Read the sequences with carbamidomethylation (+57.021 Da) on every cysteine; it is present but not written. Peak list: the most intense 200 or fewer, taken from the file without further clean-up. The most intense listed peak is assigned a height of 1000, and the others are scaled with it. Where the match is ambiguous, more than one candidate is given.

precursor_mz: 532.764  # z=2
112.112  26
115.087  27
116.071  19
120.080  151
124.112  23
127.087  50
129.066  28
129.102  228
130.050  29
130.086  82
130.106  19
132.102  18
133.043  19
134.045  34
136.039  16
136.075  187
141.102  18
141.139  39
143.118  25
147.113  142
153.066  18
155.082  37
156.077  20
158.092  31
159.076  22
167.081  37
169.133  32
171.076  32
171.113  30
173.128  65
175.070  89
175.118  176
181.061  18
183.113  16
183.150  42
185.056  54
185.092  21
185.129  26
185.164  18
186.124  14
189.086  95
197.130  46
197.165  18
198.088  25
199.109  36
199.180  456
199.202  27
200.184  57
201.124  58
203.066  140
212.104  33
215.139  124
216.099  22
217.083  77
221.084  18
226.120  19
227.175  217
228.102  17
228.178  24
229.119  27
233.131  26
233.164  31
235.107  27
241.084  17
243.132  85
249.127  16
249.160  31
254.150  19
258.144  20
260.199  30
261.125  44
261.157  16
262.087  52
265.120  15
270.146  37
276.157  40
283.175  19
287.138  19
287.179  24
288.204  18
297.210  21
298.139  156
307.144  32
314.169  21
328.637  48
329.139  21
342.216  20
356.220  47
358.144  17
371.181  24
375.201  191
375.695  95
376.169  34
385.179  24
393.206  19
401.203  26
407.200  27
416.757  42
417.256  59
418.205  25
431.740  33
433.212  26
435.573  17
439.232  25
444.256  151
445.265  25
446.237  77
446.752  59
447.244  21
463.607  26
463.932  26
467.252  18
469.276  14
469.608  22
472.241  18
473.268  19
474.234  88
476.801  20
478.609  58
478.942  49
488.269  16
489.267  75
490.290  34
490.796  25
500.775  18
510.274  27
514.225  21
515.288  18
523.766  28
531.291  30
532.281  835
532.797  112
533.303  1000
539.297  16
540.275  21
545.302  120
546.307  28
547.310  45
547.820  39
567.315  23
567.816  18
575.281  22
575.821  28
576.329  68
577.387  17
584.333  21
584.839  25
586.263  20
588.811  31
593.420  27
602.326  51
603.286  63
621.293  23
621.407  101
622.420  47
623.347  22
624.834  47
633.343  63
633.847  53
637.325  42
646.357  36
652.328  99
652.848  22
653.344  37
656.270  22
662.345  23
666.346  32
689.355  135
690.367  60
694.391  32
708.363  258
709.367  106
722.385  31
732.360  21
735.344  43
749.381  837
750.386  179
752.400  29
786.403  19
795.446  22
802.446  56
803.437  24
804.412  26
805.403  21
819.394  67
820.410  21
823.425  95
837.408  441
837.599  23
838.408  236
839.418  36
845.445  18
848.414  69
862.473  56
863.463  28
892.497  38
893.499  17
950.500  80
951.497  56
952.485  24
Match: DSLPYNVEK
Reliability: almost certain, 99%
PTMs: none | Elemental formula: C47H73N11O17 | Calculated mass: 1063.5186 Da | Explained intensity: 22% | Precursor neutral mass: 1063.513 Da
Labelled peaks:
| m/z | ion |
|---|---|
| 129.102 | y1-H2O |
| 130.086 | y1-NH3 |
| 130.106 | y1-H2O 13C |
| 136.075 | imm Y |
| 147.113 | y1 |
| 175.070 | a2 |
| 185.056 | b2-H2O |
| 203.066 | b2 |
| 258.144 | y2-H2O |
| 276.157 | y2 |
| 298.139 | b3-H2O |
| 375.201 | y6++ |
| 431.740 | y7++ |
| 472.241 | y4-NH3 |
| 474.234 | int(PYNV) |
| 489.267 | y4 |
| 523.766 | prec-H2O++ |
| 652.328 | y5 |
| 732.360 | y6-NH3 |
| 749.381 | y6 |
| 750.386 | y6 13C |
| 845.445 | y7-NH3 |
| 862.473 | y7 |

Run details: Species sampled: Cricetulus griseus. The sample: strain: CHO-K1 (monoclonal antibody producing); material: cells; medium: SFM-II; treatment: temperature shift to 31 °C. Digestion was done with trypsin. These are HCD spectra acquired on Orbitrap Eclipse.